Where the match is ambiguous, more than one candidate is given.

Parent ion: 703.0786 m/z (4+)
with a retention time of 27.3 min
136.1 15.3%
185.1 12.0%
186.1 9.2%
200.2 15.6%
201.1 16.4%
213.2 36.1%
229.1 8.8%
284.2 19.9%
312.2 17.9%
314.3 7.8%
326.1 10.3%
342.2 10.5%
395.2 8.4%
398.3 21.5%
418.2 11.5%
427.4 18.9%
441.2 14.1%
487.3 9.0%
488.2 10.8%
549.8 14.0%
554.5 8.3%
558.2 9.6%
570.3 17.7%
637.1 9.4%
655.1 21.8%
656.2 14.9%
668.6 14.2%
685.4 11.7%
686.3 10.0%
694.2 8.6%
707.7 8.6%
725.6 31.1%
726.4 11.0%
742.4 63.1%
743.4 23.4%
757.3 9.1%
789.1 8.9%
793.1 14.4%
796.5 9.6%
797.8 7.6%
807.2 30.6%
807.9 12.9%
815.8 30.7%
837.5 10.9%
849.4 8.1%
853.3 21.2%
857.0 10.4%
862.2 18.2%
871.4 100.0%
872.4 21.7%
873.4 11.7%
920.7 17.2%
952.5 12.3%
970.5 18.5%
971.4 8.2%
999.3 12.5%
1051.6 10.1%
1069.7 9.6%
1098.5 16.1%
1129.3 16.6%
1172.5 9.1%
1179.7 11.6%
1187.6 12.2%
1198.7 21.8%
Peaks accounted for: 871.4: y9 | 742.4: b7 or y8 | 213.2: b2 | 725.6: b14 2+ | 807.2: b15 2+ | 872.4: y9 M+1 | 398.3: y4 | 284.2: y2 or a3 | 970.5: y10 | 862.2: b16-H2O 2+ | 312.2: b3 | 570.3: y6 | 920.7: b17 2+ | 136.1: imm(Y) | 441.2: b4 | 952.5: y10-H2O | 185.1: a2 | 685.4: y7 | 971.4: y10 M+1 | 849.4: y16 2+ | 797.8: b15-H2O 2+
First choice: PDVELTSPVSSHAEYQVVEGDGDGGHK (secure, 99%)
Mods: none | Chemical formula: C119H181N33O46 | Precursor error: +0.5 ppm | Intensity explained: 48% | Bond coverage: 11 of 26 | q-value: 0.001

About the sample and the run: Source species: Mus musculus. Recorded for this sample: strain: C57BL/6J; material: sciatic nerve myelin fraction (pooled nerves); extract: myelin isolated by sucrose gradient ultracentrifugation. Digestion enzyme: trypsin. The fragmentation method was HCD, and the measurements were made on Orbitrap Fusion Lumos. Fragment masses are of low resolution, good to about 0.5 m/z.